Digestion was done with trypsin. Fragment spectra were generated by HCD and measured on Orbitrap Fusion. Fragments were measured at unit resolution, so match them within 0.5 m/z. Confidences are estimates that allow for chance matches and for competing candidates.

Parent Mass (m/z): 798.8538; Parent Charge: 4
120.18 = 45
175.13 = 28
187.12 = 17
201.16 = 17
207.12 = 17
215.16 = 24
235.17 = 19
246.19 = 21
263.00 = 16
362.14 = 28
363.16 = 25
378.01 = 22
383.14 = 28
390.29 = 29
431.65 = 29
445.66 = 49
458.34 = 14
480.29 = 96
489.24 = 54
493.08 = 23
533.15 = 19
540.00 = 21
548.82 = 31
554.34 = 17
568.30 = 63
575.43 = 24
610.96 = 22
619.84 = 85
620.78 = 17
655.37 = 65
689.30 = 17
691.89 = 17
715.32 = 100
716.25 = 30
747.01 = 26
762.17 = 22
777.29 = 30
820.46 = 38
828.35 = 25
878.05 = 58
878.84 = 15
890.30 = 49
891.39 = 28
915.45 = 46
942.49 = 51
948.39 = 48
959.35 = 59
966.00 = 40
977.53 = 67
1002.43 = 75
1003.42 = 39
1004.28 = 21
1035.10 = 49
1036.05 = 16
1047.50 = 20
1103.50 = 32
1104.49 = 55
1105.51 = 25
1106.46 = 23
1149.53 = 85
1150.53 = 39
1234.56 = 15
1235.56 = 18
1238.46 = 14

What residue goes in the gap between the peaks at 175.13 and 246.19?
Measured gap 71.06 versus residue mass 71.04: a match to alanine (A).

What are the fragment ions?
120.18 [imm(F)] | 175.13 [y1] | 246.19 [y2] | 383.14 [y3] | 445.66 [b8++] | 458.34 [y8++] | 489.24 [b9++] | 533.15 [b4] | 568.30 [y5] | 575.43 [y10++] | 619.84 [b11++] | 655.37 [b12++] | 689.30 [y12++] | 715.32 [y6] | 716.25 [y6 isotope] | 747.01 [y13++] | 762.17 [b7] | 777.29 [b14++] | 820.46 [y14++] | 828.35 [y7] | 878.05 [y15++] | 890.30 [b8] | 891.39 [b8 isotope] | 915.45 [y8] | 942.49 [y16++] | 959.35 [b9-H2O] | 966.00 [b17++] | 1002.43 [y9] | 1003.42 [y9 isotope] | 1035.10 [y18++] | 1149.53 [y10] | 1150.53 [y10 isotope] | 1235.56 [y22-H2O++] | 1238.46 [b11]

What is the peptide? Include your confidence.
(-17.03)-QFHHGDGQSFNAEDFDDIFSSIFGQHAR (firm, 99%)

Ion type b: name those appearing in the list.
b4, b7, b8, b9, b11, b12, b14 and b17.

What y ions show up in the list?
y1, y2, y3, y5, y6, y7, y8, y9, y10, y12, y13, y14, y15, y16 and y18.

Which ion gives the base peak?
It is y6 at m/z 715.32: the last 6 residues (FGQHAR), charge 1+.

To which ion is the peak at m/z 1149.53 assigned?
The ion y10 gives the peak at m/z 1149.53; it corresponds to the last 10 residues (FSSIFGQHAR), charge 1+.